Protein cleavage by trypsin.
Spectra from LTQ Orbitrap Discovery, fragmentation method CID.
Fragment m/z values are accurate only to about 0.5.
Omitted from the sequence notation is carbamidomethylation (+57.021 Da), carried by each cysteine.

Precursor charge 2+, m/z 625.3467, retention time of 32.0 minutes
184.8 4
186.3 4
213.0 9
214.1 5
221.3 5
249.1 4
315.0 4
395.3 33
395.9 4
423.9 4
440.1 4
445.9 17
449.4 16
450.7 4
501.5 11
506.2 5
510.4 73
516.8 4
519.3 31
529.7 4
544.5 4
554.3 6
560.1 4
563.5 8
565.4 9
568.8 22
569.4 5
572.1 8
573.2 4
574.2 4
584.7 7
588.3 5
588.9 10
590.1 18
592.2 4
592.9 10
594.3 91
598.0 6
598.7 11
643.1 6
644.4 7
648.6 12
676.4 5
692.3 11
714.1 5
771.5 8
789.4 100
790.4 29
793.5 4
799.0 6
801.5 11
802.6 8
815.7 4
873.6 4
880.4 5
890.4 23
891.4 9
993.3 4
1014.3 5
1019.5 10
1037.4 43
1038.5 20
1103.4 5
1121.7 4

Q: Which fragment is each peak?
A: 449.4 y5; 692.3 y7; 789.4 y8; 395.3 y8^2; 890.4 y9; 445.9 y9^2; 1037.4 y10; 519.3 y10^2; 568.8 y11^2; 213.0 b2; 801.5 b7; 1103.4 b11; 1019.5 y10-18; 510.4 y10-18^2; 790.4 y8 13C; 891.4 y9 13C; 1038.5 y10 13C

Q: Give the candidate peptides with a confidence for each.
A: LVFTPKDGSSAK 0.99

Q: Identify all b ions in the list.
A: b2, b7 and b11.